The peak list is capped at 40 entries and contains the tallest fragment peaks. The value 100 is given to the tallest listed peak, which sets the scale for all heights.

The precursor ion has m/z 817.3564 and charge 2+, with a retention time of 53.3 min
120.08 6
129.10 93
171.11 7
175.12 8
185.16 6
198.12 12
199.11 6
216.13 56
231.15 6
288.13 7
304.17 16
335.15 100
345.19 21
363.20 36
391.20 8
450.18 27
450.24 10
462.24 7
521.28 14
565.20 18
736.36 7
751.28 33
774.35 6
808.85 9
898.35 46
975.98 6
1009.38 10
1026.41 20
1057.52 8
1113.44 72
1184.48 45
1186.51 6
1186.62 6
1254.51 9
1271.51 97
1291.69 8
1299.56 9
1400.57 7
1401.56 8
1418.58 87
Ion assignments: y1 +R 175.12 | y2 +C[Carbamidomethyl] 335.15 | y3 +D 450.18 | y4 +D 565.20 | y5 +W 751.28 | y6 +F 898.35 | y7 +Q 1026.41 | y8 +S 1113.44 | y9 +A 1184.48 | y10 +S 1271.51 | y11 +F 1418.58 | b2 +SK 216.13 | b3 +F 363.20 | b4 +S 450.24 | b5 +A 521.28 | b7 +SQ 736.36 | b11 1299.56 | y7-NH3 1009.38 | y11-H2O 1400.57 | y11-NH3 1401.56 | b2-H2O 198.12 | b2-NH3 199.11 | b3-H2O 345.19 | p-NH3 2+ 808.85 | imm F 120.08
Hits:
#1 SKFSASQFWDDC[Carbamidomethyl]R [0.99]
PTMs: carbamidomethylation on C12
Theoretical neutral mass: 1632.6991 Da
Cleavages seen: 11 of 12
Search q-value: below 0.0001
Source protein: Long-chain fatty acid transport protein 2 (Slc27a2, O35488)
Location: 290-302
Taxon: Mus musculus
Precursor neutral mass: 1632.698 Da

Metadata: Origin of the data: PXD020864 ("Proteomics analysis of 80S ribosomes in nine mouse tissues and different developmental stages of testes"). Species of origin: Mus musculus. Recorded for this sample: material: kidney; time: adult; extract: 80S ribosome (monosome) proteins. Digestion was done with trypsin. Data were collected with HCD fragmentation on Orbitrap Fusion Lumos.